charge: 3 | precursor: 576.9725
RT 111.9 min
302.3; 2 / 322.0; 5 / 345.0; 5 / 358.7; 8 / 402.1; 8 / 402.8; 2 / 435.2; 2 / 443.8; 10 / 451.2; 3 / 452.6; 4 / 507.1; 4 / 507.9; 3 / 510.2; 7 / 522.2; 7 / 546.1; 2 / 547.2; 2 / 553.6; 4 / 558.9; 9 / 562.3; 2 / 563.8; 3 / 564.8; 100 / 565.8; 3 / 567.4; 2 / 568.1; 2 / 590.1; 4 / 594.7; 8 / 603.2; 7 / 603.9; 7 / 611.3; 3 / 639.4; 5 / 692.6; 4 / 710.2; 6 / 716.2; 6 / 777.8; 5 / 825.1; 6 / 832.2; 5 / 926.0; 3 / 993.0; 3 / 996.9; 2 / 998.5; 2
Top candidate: [TMTpro]-LQGLSTDSDYGLR (0.90)
Monoisotopic mass: 1727.9015 Da
Matched intensity: 32%
Backbone bonds with an ion: 9 of 12
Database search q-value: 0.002
Observed mass: 1727.896 Da
Labelled peaks: 443.8 is b6-H2O(2+) | 358.7 is b4(2+) | 402.1 is b5(2+) | 603.2 is b3 | 510.2 is b7(2+) | 710.2 is y6 | 716.2 is b4 | 825.1 is y7 | 345.0 is y3 | 777.8 is b12(2+) | 452.6 is b6(2+) | 553.6 is b8(2+) | 507.1 is y9(2+) | 692.6 is b10(2+) | 546.1 is b2

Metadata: The biological source of the sample is Bacillus phage SPO1. Experimental condition: material: phage-infected cell lysate; extract: soluble protein after heat treatment (PISA); multiplexed conditions: buffer control, 3′3′-cGAMP 200 µM, 3′3′-cGG 200 µM; heat gradient 48–58 °C. The protease used was trypsin. The spectra come from Orbitrap Eclipse, and fragmentation was by CID. Fragment masses are of low resolution, good to about 0.5 m/z.